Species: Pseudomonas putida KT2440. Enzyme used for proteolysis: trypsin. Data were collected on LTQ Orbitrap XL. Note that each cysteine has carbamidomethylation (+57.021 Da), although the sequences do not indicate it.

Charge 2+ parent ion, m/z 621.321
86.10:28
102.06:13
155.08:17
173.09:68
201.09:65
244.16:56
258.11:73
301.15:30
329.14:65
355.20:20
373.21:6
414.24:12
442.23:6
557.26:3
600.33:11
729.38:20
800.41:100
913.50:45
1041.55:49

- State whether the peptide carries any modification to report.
  No, nothing to report.

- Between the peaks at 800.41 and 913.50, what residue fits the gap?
  They sit 113.09 apart, and that matches leucine or isoleucine (L/I) (residue mass 113.08).

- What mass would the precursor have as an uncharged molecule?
  Mass (neutral) 1240.627 Da, computed as (m/z − 1.00728) × 2.

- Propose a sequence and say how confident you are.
  #1 AEGAIAEQVEPK, confident, 99%

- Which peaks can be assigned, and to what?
  244.16 [y2 +PK]; 373.21 [y3 +E]; 600.33 [y5 +QV]; 729.38 [y6 +E]; 800.41 [y7 +A]; 913.50 [y8 +I]; 1041.55 [y10 +GA]; 201.09 [b2 +AE]; 258.11 [b3 +G]; 329.14 [b4 +A]; 442.23 [b5 +I]; 355.20 [y3-H2O]; 173.09 [a2]; 301.15 [a4]; 414.24 [a5]; 86.10 [L/I immonium]; 102.06 [E immonium]

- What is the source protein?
  Glycine--tRNA ligase beta subunit (glyS, Q88RR9), residues 588 to 599.

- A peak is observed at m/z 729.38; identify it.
  At m/z 729.38 the ion is y6, which denotes the last 6 residues (EQVEPK), charge 1+.